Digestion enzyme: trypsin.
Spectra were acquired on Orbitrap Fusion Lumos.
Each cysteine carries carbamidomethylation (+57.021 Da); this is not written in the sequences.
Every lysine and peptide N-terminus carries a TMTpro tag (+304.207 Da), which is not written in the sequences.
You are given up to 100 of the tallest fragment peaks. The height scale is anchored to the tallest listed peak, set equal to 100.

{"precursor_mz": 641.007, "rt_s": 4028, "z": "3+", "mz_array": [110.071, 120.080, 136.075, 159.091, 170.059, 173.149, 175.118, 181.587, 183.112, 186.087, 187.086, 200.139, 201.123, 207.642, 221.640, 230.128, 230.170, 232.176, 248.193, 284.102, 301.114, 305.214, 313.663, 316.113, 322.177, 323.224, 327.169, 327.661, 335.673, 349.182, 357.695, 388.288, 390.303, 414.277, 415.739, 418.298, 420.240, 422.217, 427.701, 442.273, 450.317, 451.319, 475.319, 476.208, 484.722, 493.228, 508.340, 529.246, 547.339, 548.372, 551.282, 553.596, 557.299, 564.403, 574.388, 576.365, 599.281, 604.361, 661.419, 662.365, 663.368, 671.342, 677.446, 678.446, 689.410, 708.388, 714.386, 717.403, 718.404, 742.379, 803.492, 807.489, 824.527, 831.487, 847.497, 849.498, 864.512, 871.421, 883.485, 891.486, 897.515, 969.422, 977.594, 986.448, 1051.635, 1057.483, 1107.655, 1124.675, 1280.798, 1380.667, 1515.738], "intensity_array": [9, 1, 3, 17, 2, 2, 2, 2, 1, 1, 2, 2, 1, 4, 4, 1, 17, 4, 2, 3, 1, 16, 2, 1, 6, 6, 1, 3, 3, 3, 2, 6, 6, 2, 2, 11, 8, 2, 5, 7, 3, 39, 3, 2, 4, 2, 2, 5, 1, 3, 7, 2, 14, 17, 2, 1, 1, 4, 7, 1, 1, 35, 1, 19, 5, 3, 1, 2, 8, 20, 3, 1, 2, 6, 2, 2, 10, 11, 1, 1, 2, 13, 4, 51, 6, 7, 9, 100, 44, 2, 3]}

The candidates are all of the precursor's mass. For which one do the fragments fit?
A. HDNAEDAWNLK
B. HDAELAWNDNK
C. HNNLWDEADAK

A

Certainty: 0.99
Peak assignments: 110.071 [H immonium]; 159.091 [W immonium]; 186.087 [internal-NA]; 221.640 [b1++]; 301.114 [internal-DNA]; 305.214 [cleaved tag]; 316.113 [internal-AED]; 327.169 [b3-H2O++]; 327.661 [b3-NH3++]; 414.277 [a1]; 427.701 [b5-NH3++]; 442.273 [b1]; 451.319 [y1]; 484.722 [b6-H2O++]; 529.246 [b7++]; 557.299 [b2]; 564.403 [y2]; 661.419 [y3-NH3]; 671.342 [b3]; 678.446 [y3]; 714.386 [a4]; 742.379 [b4]; 847.497 [y4-NH3]; 871.421 [b5]; 969.422 [b6-NH3]; 986.448 [b6]; 1057.483 [b7]